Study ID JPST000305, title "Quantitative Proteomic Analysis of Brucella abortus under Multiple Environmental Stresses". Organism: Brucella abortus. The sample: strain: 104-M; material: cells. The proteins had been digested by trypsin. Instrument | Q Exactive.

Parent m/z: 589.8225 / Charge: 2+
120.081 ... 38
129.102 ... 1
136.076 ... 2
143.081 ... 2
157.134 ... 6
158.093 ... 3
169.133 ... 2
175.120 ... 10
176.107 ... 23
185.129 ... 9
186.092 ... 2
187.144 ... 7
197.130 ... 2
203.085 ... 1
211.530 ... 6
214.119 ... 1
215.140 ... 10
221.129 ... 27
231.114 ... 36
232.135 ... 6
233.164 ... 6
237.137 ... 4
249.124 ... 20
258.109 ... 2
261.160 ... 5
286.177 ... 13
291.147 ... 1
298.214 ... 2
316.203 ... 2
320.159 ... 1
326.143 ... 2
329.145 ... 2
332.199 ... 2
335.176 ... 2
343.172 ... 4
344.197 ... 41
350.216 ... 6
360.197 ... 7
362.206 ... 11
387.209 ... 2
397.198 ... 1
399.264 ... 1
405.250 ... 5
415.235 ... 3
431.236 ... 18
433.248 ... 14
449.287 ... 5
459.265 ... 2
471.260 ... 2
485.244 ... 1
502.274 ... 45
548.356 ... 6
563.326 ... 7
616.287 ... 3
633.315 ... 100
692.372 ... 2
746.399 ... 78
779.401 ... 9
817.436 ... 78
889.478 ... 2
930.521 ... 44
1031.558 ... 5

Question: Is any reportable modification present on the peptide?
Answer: No, none to report.

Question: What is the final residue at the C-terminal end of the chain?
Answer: That is arginine (R).

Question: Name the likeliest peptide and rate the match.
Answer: FTLAIMAAQGR 0.99

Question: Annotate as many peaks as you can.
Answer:
120.08 immonium F
143.08 internal AA
157.13 internal LA-CO
158.09 y1-NH3
175.12 y1
185.13 internal LA
187.14 internal TL-CO
197.13 internal TL-H2O
203.09 internal MA
215.14 internal TL
221.13 a2
231.11 b2-H2O
249.12 b2
286.18 internal TLA
298.21 internal LAI
343.17 y3-NH3
344.20 b3-H2O
360.20 y3
362.21 b3
387.21 internal AIMA
405.25 a4
415.24 b4-H2O
431.24 y4
433.25 b4
485.24 y5-NH3
502.27 y5
616.29 y6-NH3
633.32 y6
746.40 y7
817.44 y8
930.52 y9
1031.56 y10
Apparently also in the isolation window: VLHVVPDEVSEGALFR [z=3] - b4 449.29, b5 548.36, y6 692.37, y7 779.40, b8 889.48